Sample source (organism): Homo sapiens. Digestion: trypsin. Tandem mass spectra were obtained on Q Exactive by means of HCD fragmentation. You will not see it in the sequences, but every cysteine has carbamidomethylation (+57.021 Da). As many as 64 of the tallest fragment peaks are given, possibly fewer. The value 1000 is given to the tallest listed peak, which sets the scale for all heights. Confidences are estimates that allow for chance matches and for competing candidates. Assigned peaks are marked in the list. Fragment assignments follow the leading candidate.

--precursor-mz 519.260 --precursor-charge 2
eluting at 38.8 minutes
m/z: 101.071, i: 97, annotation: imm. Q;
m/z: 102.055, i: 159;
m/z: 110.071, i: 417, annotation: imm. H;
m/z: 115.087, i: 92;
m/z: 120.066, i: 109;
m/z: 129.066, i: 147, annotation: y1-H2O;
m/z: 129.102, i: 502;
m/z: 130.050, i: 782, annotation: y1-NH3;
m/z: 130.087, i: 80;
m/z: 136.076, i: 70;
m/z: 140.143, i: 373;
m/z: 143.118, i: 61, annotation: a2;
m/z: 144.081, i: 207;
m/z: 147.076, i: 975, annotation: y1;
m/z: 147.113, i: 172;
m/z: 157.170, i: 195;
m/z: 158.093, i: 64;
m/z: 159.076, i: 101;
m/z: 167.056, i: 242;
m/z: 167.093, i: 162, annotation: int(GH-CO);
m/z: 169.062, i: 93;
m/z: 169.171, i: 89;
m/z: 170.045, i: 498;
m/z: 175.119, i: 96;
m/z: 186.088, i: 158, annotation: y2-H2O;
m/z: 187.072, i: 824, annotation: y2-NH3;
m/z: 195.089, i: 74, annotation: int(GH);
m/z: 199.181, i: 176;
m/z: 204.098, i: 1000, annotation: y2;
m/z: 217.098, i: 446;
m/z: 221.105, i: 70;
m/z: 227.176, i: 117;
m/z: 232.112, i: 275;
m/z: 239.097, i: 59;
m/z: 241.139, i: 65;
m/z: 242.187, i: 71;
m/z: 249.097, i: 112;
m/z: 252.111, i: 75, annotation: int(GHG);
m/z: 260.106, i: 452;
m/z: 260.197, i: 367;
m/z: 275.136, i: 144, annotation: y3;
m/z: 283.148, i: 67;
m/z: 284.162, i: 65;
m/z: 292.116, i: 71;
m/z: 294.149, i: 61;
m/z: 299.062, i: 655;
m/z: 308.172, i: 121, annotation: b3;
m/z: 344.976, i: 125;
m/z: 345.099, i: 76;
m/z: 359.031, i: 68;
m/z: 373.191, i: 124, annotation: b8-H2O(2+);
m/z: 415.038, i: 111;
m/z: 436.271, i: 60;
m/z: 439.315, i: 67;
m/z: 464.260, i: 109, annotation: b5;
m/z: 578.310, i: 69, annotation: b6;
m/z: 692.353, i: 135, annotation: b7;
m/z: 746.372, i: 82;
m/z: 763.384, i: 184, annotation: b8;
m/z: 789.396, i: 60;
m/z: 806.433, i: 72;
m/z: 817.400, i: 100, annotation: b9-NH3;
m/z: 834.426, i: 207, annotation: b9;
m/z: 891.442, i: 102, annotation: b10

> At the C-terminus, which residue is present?
Glutamine (Q)

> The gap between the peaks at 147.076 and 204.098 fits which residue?
It works out to 57.022, which fits glycine (G) (residue mass 57.021).

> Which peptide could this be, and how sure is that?
LGHGVNNAAGQ
How sure: confident, 99%
Alternatives: none found

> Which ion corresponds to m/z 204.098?
Peak m/z 204.098 -> y2: the last 2 residues (GQ), charge 1+.

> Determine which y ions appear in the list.
y1, y2 and y3.

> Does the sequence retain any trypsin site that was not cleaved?
Count: 0.